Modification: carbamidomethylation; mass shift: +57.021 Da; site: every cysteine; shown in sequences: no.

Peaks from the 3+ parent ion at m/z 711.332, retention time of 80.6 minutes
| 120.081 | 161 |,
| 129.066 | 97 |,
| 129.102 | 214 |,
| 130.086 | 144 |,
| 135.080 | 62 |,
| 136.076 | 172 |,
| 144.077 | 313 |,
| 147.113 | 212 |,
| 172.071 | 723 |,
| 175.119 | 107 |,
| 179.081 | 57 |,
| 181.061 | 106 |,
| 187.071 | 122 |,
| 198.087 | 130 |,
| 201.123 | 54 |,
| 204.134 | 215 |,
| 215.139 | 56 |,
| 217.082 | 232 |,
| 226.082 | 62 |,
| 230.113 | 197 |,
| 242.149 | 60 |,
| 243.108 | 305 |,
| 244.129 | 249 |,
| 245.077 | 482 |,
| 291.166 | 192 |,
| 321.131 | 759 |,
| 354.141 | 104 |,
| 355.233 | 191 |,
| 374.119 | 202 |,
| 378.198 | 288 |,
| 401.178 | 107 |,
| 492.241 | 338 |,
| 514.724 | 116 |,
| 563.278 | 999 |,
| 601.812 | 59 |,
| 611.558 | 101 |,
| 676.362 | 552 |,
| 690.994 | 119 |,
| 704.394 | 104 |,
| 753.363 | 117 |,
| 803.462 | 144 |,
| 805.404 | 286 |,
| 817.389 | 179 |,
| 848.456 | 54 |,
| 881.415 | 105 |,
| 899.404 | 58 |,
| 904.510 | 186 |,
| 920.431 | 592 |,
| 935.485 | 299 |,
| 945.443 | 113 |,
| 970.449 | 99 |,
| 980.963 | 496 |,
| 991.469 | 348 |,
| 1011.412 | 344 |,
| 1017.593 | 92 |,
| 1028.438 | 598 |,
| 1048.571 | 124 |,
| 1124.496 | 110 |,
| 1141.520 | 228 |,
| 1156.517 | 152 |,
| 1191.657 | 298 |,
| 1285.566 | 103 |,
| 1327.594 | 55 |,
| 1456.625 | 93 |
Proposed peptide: [+43.0058]-QAQQERDELADEIANSSGK
Match confidence: 80%
Other candidates: something unlisted - 20%
Precursor neutral mass: 2130.974 Da
Peaks accounted for: 147.113: y1 +K | 204.134: y2 +G | 291.166: y3 +S | 378.198: y4 +S | 492.241: y5 +N | 563.278: y6 +A | 676.362: y7 +I | 805.404: y8 +E | 920.431: y9 +D | 991.469: y10 +A | 817.389: y15(2+) | 881.415: y16(2+) +Q | 945.443: y17(2+) +Q | 980.963: y18(2+) +A | 172.071: b1 +[+43.0058]-Q | 243.108: b2 +A | 899.404: b7 | 1028.438: b8 +E | 514.724: b8(2+) | 1141.520: b9 +L | 1327.594: b11 +AD | 1456.625: b12 +E | 129.102: y1-H2O | 130.086: y1-NH3 | 226.082: b2-NH3 | 354.141: b3-NH3 | 1011.412: b8-NH3 | 1124.496: b9-NH3 | 144.077: a1 | 187.071: int. AD | 217.082: int. DE-CO | 245.077: int. DE | 401.178: int. ERD

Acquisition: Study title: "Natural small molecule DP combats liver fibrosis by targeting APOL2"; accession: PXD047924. Species of origin: Homo sapiens. Recorded for this sample: strain: LX-2; material: hepatic stellate cells (live-cell labeling); comparison: 10 µM DP-PT probe versus no-probe control. Proteins were cut into peptides with trypsin. MS2 spectra: HCD, acquired on Q Exactive.